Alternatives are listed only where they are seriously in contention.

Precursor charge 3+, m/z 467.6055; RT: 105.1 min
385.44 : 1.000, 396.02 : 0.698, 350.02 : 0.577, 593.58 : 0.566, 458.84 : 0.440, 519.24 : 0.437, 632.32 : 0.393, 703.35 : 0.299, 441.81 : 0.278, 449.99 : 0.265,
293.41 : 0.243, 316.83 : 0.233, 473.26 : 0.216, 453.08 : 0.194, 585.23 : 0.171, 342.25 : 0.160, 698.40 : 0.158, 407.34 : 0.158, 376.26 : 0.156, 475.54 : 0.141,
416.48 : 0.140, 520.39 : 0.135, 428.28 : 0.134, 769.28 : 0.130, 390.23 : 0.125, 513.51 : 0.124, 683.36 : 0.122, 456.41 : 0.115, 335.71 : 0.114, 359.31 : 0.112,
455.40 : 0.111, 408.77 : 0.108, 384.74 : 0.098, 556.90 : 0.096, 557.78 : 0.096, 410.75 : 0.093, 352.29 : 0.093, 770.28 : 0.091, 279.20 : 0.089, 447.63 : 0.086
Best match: [TMT6plex]-HAFLALC[Carbamidomethyl]ALR
Confidence: 99%
Other candidates: -
PTMs: a TMT 6/10/11-plex tag on the N-terminus and carbamidomethylation on C7 | Formula: C61[13C]4H106N17[15N]O14S | Precursor mass error: -1.0 ppm | Matched intensity: 44% | Taxon: Homo sapiens | Order not shown by the fragments: H1-F3, A8-R10
Ions assigned:
* 385.44 = b5^2+
* 350.02 = b4^2+
* 519.24 = y4
* 632.32 = y5
* 703.35 = y6
* 441.81 = b6^2+
* 316.83 = y5^2+
* 585.23 = b3
* 698.40 = b4
* 520.39 = y4 13C
* 359.31 = y3
* 408.77 = y7^2+
* 352.29 = y6^2+

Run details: The sample was obtained from Homo sapiens. The digesting enzyme was trypsin. Instrument used: Orbitrap Fusion. Fragmentation used: CID. Fragment masses are of low resolution, good to about 0.5 m/z.